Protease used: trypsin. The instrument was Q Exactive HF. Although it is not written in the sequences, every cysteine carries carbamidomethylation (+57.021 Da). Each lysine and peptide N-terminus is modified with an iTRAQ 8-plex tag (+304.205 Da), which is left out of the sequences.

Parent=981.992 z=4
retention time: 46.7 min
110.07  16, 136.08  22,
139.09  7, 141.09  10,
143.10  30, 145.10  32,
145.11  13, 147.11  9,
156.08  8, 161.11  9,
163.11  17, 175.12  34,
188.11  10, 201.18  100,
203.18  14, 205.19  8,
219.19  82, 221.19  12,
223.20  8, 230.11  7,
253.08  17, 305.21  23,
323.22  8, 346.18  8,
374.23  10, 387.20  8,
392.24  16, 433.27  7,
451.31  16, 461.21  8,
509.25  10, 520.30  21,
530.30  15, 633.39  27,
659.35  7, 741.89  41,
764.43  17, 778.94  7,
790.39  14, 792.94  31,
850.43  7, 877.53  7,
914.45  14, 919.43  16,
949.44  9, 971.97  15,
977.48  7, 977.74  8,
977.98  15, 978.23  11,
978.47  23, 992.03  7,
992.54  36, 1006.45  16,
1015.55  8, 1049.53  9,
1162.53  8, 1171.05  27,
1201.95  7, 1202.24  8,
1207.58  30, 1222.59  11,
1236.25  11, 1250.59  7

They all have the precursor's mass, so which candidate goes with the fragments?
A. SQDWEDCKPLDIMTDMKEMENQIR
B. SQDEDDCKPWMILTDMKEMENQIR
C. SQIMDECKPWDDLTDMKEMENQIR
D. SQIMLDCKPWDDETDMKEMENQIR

D, SQIMLDCKPWDDETDMKEMENQIR.

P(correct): 99%
Fragment assignments:
  741.89 y9++
  992.54 b6
  175.12 y1
  792.94 b8++
  1171.05 y16++
  633.39 b3
  978.47 y18+++
  520.30 b2
  764.43 b4
  392.24 b1
  919.43 y7
  977.98 p-NH3++++ iso1
  530.30 y4
  971.97 y13++
  914.45 y12++
  790.39 y6
  978.23 p-NH3++++ iso2
  1049.53 b12++
  977.74 p-NH3++++
  1162.53 y16-NH3++
  977.48 p-H2O++++
  659.35 y5
  992.03 b11++